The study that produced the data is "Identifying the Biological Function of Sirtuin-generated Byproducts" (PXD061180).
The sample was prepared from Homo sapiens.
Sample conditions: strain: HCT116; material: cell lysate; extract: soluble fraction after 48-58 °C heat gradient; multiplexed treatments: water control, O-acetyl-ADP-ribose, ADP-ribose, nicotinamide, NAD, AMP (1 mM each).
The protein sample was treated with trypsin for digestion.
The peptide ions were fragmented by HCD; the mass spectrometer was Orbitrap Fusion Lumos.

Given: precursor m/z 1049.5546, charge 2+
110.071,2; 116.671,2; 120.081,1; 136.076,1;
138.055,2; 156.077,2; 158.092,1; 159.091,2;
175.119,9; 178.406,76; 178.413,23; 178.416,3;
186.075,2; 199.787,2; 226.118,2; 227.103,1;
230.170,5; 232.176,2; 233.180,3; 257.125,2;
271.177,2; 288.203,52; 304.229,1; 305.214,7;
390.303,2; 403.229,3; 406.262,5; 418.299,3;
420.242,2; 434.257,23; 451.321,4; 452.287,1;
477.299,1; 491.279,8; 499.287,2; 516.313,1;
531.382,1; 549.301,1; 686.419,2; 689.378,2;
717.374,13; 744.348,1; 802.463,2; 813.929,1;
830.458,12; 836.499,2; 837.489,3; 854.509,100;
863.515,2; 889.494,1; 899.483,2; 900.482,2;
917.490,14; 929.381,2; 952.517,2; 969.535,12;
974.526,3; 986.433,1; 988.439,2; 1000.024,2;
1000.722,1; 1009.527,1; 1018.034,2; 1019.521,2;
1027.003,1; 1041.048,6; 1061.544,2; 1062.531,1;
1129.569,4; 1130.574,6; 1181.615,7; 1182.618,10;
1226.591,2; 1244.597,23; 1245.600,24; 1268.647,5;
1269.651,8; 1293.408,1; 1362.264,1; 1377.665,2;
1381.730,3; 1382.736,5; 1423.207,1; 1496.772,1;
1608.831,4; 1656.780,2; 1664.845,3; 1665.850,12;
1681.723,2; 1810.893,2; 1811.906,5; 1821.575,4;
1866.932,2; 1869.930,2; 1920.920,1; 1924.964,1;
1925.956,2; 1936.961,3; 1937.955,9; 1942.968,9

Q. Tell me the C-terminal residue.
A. Arginine (R)

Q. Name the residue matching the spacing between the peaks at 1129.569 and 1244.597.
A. Peak-to-peak difference 115.028; matches aspartate (D), residue mass 115.027.

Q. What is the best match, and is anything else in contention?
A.
1) [TMTpro]-EGPELSPDDPAGLLDLR 0.99

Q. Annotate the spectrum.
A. [(158.092, "y(1)-17"), (175.119, "y(1)"), (226.118, "int(PAG)"), (227.103, "int(PE)"), (271.177, "y(2)-17"), (288.203, "y(2)"), (305.214, "cleaved tag"), (403.229, "y(3)"), (406.262, "a(1)"), (434.257, "b(1)"), (452.287, "int(PAGLL)"), (491.279, "b(2)"), (499.287, "y(4)-17"), (516.313, "y(4)"), (686.419, "y(6)"), (689.378, "a(4)"), (717.374, "b(4)"), (802.463, "a(5)"), (830.458, "b(5)"), (836.499, "y(8)-18"), (837.489, "y(8)-17"), (854.509, "y(8)"), (889.494, "a(6)"), (899.483, "b(6)-18"), (900.482, "b(6)-18 13C"), (917.490, "b(6)"), (952.517, "y(9)-17"), (969.535, "y(9)"), (1041.048, "precursor-17(2+)"), (1129.569, "b(8)"), (1130.574, "b(8) 13C"), (1181.615, "y(11)"), (1182.618, "y(11) 13C"), (1226.591, "b(9)-18"), (1244.597, "b(9)"), (1245.600, "b(9) 13C"), (1268.647, "y(12)"), (1381.730, "y(13)"), (1664.845, "y(16)"), (1810.893, "b(15)"), (1811.906, "b(15) 13C")]